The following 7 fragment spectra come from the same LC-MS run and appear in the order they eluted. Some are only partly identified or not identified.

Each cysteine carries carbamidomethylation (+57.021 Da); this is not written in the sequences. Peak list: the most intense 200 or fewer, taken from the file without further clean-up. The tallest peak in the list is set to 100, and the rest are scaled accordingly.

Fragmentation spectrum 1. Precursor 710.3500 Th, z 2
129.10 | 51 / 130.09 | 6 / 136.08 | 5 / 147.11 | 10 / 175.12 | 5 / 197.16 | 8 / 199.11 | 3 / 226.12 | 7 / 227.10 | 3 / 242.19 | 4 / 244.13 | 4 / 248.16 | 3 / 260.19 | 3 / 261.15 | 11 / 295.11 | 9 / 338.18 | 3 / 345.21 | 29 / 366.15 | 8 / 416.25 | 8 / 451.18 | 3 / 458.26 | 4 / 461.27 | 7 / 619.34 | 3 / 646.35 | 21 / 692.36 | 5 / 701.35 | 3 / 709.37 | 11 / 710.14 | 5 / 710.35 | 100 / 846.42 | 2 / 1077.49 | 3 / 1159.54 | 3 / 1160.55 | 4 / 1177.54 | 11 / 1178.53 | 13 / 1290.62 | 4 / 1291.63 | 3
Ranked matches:
1. KITDDQQESLNK at M+1: 60%
2. KITDDQQ[+0.9840]ESLNK: 15%
3. KITDDQ[+0.9840]QESLNK: 10%
Fragment annotation for the leading candidate: y1-H2O (129.10), y10 13C (1178.53), y10 (1177.54), y2 (261.15), y1 (147.11), y4 (461.27), y1-NH3 (130.09), y2-NH3 (244.13), y10-H2O 13C (1160.55), b2 (242.19), y11 (1290.62), b4 (458.26), y10-H2O (1159.54), y11 13C (1291.63), b6 (701.35), y7 (846.42)

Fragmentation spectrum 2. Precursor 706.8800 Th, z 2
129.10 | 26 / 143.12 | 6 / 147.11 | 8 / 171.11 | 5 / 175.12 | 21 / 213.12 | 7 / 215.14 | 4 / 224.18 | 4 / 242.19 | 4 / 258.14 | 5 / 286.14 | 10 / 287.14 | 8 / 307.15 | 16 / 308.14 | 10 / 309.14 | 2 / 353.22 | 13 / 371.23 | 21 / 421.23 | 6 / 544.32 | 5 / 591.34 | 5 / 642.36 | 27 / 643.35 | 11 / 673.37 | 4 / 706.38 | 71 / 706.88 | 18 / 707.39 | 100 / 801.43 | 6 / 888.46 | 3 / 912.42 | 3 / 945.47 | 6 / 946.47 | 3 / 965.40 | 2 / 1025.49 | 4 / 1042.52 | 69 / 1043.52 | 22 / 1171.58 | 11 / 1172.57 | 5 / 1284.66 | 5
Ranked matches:
1. KLEPGSGAEAQAVR: 99%
Protein's organism: Rattus norvegicus | Order not fixed by the main ion series: G7-A8, A10-V13
Fragment annotation: y11 (1042.52), y1 (175.12), b3 (371.23), prec++ (706.88), b3-H2O (353.22), y12 (1171.58), y10 (945.47), int(AV-CO) (143.12), y8 (801.43), y13 (1284.66), int(AV) (171.11), y5 (544.32), b2 (242.19), y6 (673.37), y11-NH3 (1025.49), b2-H2O (224.18), y10 13C (946.47), y9 (888.46)

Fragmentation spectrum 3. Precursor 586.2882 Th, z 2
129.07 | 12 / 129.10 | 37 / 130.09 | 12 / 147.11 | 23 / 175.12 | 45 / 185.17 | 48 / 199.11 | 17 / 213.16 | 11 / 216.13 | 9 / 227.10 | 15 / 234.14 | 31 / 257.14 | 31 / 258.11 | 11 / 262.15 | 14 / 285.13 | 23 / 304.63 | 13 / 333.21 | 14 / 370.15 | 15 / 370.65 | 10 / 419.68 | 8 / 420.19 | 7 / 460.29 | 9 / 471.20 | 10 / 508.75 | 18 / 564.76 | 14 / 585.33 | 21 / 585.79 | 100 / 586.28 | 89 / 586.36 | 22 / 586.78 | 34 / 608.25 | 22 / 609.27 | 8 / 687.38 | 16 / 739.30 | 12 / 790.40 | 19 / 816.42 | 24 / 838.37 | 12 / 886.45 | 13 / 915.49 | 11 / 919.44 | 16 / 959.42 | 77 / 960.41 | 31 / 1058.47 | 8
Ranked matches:
1. HFGEHMVVSK at M+1: 99%
Protein's organism: Rattus norvegicus | Order not fixed by the main ion series: H1-F2, G3-E4
Fragment annotation: y1-H2O (129.10), y2 (234.14), a2 (257.14), b2 (285.13), y1 (147.11), b5 (608.25), y9-NH3++ (508.75), b6++ (370.15), y3 (333.21), b5++ (304.63), y8 (886.45), y1-NH3 (130.09), b7 (838.37), b6 (739.30), b4 (471.20), b6++ 13C (370.65), y2-H2O (216.13), b7++ (419.68), b7++ 13C (420.19)

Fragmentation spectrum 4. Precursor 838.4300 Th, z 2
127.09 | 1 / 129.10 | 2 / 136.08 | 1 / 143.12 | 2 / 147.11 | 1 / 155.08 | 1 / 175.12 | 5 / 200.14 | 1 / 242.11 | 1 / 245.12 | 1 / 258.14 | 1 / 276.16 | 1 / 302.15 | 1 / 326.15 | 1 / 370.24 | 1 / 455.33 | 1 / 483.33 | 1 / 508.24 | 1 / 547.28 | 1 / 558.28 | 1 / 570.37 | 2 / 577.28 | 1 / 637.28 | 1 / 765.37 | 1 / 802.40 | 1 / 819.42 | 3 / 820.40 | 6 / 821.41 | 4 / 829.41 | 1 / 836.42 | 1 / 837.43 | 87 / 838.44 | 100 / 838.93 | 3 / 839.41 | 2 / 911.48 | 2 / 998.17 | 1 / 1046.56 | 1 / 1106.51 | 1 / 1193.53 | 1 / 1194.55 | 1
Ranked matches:
1. LGGK[+14.0157]LSPEDKETMEK: 85%
Protein's organism: Rattus norvegicus | Order not fixed by the main ion series: L1-K4, P7-D9, T12-M13
Fragment annotation: b6 (570.37), a2 (143.12), b9 (911.48), y1-H2O (129.10), b5 (483.33), y2 (276.16), y6 (765.37), y2-H2O (258.14), y4 (508.24), a3 (200.14), y1 (147.11), y9 (1106.51), b4 (370.24), y10 (1193.53), prec-H2O++ (829.41), y5 (637.28), a5 (455.33)

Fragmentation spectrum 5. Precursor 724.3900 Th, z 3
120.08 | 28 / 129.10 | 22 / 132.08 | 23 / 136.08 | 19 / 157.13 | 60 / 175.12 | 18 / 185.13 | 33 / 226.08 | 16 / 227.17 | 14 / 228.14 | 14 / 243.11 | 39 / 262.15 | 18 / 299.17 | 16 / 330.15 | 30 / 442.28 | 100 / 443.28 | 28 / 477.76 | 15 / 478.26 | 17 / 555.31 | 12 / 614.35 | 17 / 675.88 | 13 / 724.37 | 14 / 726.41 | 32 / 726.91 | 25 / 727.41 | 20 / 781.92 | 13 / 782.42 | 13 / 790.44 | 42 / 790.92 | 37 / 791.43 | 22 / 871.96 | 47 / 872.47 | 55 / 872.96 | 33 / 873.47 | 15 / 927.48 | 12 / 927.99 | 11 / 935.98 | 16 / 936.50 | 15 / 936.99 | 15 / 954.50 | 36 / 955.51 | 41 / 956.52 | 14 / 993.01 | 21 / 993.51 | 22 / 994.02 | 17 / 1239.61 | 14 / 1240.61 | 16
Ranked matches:
1. ALNQYQTQLGELRPDLGPR at M+2: 99%
Protein's organism: Rattus norvegicus | Order not fixed by the main ion series: A1-L2, Q8-L9, G10-D15, L16-P18
Fragment annotation: y4 (442.28), a2 (157.13), y15++ (871.96), y14++ (790.44), int(NQ) (243.11), b2 (185.13), y13++ (726.41), y4 13C (443.28), y13++ 13C (726.91), y17++ 13C (993.51), y17++ (993.01), y13++ 13C2 (727.41), immonium Y (136.08), y1 (175.12), y17++ 13C2 (994.02), y16++ (935.98), b3 (299.17), int(LN) (228.14), y14-NH3++ 13C (782.42), y14-NH3++ (781.92), y12++ (675.88), y10++ (555.31), y16-NH3++ (927.48), y16-NH3++ 13C (927.99)

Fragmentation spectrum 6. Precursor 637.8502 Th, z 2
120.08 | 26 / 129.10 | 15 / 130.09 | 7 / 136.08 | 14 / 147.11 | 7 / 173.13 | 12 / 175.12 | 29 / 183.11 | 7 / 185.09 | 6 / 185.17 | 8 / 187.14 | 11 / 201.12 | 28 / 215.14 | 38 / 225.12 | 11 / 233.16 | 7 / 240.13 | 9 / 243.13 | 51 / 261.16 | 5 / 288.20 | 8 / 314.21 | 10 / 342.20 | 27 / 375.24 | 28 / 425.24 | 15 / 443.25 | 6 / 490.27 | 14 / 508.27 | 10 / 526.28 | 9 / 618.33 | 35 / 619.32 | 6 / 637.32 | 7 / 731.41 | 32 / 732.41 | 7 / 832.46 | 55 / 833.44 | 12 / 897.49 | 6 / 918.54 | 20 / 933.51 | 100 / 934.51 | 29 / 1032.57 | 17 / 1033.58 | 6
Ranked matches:
1. [+27.9949]-TIVTTLQDSIR: 90%
Protein's organism: Rattus norvegicus | Order not fixed by the main ion series: T1-I2
Fragment annotation: y8 (933.51), y7 (832.46), b2 (243.13), a2 (215.14), y5 (618.33), y6 (731.41), y8 13C (934.51), y1 (175.12), y3 (375.24), int(VT) (201.12), b3 (342.20), y9 (1032.57), b4-H2O (425.24), y4 (490.27), int(VT-CO) (173.13), b2-H2O (225.12), a3 (314.21), y9-NH3++ (508.27), y2 (288.20), int(VT-H2O) (183.11), b4 (443.25), y9 13C (1033.58)

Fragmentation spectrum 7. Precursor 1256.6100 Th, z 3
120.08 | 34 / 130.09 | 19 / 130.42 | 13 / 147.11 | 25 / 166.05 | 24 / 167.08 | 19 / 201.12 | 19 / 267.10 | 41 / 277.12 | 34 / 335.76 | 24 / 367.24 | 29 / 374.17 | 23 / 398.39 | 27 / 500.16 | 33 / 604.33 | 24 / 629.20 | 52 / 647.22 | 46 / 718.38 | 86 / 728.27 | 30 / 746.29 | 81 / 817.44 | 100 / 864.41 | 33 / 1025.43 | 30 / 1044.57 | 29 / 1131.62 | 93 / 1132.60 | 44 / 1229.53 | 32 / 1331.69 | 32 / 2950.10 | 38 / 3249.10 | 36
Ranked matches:
1. EADDSEVPSLPLGVTGAFEDTSFASLSNLVNENTLK at M+1: 60%
Fragment annotation: y7 (817.44), y10 (1131.62), y6 (718.38), b7 (746.29), b6-H2O (629.20), b6 (647.22), immonium F (120.08), b5-H2O (500.16), b7-H2O (728.27), int(PLGV) (367.24), y9 (1044.57), y1 (147.11), y5 (604.33), y1-NH3 (130.09), int(SL) (201.12)

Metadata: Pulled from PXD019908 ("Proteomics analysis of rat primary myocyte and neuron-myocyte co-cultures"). The specimen is from Rattus norvegicus. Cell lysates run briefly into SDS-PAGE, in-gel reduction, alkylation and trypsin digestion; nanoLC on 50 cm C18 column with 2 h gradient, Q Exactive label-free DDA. Experimental condition: material: neonatal cardiomyocyte and sympathetic neuron co-culture cells; treatment: co-culture with sympathetic stellate neurons. Digestion: trypsin. The mass spectrometer was Q Exactive.